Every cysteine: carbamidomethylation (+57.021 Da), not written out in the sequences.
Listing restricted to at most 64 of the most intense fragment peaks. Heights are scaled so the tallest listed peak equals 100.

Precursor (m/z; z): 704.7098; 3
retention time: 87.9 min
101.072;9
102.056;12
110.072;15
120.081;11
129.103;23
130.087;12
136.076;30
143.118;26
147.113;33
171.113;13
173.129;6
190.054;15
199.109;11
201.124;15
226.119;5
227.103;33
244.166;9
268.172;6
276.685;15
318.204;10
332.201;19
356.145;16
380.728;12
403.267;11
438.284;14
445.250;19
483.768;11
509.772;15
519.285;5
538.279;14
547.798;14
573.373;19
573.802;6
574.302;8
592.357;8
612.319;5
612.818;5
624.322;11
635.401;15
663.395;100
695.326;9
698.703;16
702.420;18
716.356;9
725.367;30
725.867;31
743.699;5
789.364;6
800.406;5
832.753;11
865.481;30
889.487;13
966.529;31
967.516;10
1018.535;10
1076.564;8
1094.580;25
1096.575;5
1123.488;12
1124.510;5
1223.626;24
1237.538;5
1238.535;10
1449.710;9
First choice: APRIPQPEEGATYEGIQKK 50% / APRLPQPEEGATYEGIQKK 50%
Neutral mass: 2111.108 Da
Ion assignments (top candidate):
101.072;9 (Q immonium)
102.056;12 (E immonium)
110.072;15 (?)
120.081;11 (?)
129.103;23 (y1-18)
130.087;12 (y1-17)
136.076;30 (Y immonium)
143.118;26 (internal GI-28)
147.113;33 (y1)
171.113;13 (internal GI)
173.129;6 (?)
190.054;15 (?)
199.109;11 (internal PE-28)
201.124;15 (?)
226.119;5 (internal PQ)
227.103;33 (internal PE)
244.166;9 (?)
268.172;6 (b5^2)
276.685;15 (?)
318.204;10 (?)
332.201;19 (b6^2)
356.145;16 (internal PEE)
380.728;12 (b7^2)
403.267;11 (y3)
438.284;14 (b4)
445.250;19 (b8^2)
483.768;11 (y8^2)
509.772;15 (b9^2)
519.285;5 (y9^2)
538.279;14 (b10^2)
547.798;14 (y10^2)
573.373;19 (y5)
573.802;6 (b11^2)
574.302;8 (b11^2 13C)
592.357;8 (internal PRIPQ)
612.319;5 (y11^2)
612.818;5 (y11^2 13C)
624.322;11 (b12^2)
635.401;15 (a6)
663.395;100 (b6)
695.326;9 (?)
698.703;16 (parent-18^3)
702.420;18 (y6)
716.356;9 (y13-18^2)
725.367;30 (y13^2)
725.867;31 (y13^2 13C)
743.699;5 (?)
789.364;6 (?)
800.406;5 (?)
832.753;11 (?)
865.481;30 (y7)
889.487;13 (b8)
966.529;31 (y8)
967.516;10 (?)
1018.535;10 (b9)
1076.564;8 (?)
1094.580;25 (y10)
1096.575;5 (?)
1123.488;12 (?)
1124.510;5 (?)
1223.626;24 (y11)
1237.538;5 (?)
1238.535;10 (?)
1449.710;9 (?)

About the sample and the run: Origin (species): Homo sapiens. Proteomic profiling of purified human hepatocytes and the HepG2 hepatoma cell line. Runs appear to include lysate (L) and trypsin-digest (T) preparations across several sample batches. The digest was prepared with trypsin. Precursor fragmentation: HCD.